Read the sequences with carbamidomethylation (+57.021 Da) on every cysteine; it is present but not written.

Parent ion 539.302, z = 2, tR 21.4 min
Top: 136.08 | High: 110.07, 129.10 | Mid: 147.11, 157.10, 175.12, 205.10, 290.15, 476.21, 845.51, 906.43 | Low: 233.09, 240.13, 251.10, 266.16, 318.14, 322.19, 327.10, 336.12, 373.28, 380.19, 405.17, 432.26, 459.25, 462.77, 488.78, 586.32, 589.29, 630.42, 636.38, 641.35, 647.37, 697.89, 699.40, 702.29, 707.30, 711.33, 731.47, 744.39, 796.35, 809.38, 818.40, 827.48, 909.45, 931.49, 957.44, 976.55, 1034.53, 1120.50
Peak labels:
ion	m/z
y1 +K	147.11
y3 +LL	373.28
y5 +EK	630.42
y6 +T	731.47
y7 +N	845.51
y8 +M	976.55
y8++	488.78
b2 +TM	233.09
b7	818.40
b8 +L	931.49
y1-H2O	129.10
a2	205.10
Plausible peptides:
* TMNTEKLLK [99%]
Molecular formula: C46H84N12O15S | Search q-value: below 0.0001 | Organism: Homo sapiens | Observed mass: 1076.589 Da | Residues the ladder does not order: E5-K6

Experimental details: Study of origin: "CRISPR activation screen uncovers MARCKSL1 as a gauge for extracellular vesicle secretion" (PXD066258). Organism(s): Homo sapiens. The digest was prepared with trypsin. Fragmentation = HCD.